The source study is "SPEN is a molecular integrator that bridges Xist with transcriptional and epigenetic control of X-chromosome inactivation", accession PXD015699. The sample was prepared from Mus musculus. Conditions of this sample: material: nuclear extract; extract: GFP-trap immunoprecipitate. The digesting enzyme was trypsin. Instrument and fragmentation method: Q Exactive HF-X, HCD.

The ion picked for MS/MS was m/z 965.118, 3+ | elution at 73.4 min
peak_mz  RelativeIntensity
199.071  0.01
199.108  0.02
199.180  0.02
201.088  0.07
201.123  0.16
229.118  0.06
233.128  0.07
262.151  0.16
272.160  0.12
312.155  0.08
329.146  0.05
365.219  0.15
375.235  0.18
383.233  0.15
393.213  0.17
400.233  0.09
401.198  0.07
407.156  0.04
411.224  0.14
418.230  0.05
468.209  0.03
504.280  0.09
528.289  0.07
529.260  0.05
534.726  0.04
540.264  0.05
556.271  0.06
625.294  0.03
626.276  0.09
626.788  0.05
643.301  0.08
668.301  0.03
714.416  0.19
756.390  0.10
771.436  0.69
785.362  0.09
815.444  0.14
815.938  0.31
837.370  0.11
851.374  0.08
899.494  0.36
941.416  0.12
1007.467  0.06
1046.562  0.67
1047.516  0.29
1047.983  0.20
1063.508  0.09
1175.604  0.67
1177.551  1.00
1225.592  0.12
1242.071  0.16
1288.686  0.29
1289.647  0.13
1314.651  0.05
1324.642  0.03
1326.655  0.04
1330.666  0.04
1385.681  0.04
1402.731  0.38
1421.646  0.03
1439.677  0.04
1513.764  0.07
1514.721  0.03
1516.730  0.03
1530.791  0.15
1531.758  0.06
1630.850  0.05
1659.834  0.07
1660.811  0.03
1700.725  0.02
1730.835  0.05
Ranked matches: {"(-17.03)-QLSVEPYSQEEAERAAGMGSYVQPQR": "60%", "other": "40%"}
Ion assignments:
400.233 → y3+
528.289 → y4+
1177.551 → y21++
1242.071 → y22++
312.155 → b3+
411.224 → b4+
540.264 → b5+
1047.516 → y9-H2O+
1531.758 → y14-H2O+
393.213 → b4-H2O+
383.233 → a4+